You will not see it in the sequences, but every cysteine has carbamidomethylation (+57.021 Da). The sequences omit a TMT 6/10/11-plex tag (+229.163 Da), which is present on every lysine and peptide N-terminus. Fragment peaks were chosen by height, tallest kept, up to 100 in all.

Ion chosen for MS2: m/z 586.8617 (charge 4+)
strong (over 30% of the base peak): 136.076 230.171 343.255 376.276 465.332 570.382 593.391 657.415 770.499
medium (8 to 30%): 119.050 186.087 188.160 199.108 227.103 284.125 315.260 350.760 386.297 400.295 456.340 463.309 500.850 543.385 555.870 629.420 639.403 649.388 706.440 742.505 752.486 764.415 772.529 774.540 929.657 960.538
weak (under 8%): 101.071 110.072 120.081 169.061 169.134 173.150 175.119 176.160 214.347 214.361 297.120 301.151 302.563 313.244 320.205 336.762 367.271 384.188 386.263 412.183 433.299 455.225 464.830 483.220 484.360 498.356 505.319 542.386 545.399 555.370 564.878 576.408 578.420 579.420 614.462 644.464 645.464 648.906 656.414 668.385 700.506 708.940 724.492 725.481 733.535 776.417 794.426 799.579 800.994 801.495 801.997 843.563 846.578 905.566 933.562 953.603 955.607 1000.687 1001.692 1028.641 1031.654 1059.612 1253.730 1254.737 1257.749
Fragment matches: 376.276 (y1), 733.535 (y2), 367.271 (y2^2+), 929.657 (y4), 465.332 (y4^2+), 1000.687 (y5), 500.850 (y5^2+), 564.878 (y6^2+), 593.391 (y7^2+), 706.440 (y9^2+), 343.255 (b1), 456.340 (b2), 570.382 (b3), 657.415 (b4), 770.499 (b5), 933.562 (b6), 648.906 (y8-H2O^2+), 639.403 (b4-H2O), 752.486 (b5-H2O), 315.260 (a1), 542.386 (a3), 629.420 (a4), 742.505 (a5), 905.566 (a6), 186.087 (internal GQ), 199.108 (internal PE-CO), 227.103 (internal PE), 284.125 (internal PEG), 412.183 (internal PEGQ), 483.220 (internal PEGQA), 101.071 (immonium Q), 136.076 (immonium Y), 230.171 (intact tag), 1001.692 (y5 M+1)
Possible sequences:
#1 LINSLYPEGQAPVKK (very high, 99%)
Modifications: only the fixed ones
Chemical formula: C100[13C]12H185N22[15N]3O28
Intensity explained: 71%
Backbone bonds with an ion: 12 of 14
Protein match: Transgelin-2 (Tagln2, Q9WVA4)
Residues: 65-79
Looks chimeric with: IKVPVDWSK (3+, m/z 587.04): 463.309 (y2), 649.388 (y3), 764.415 (y4), 799.579 (b3), 960.538 (y6), 1059.612 (y7)

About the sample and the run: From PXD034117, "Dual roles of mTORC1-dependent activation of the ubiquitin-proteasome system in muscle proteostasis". Source species: Mus musculus. Protease used: trypsin. Measured on Q Exactive HF.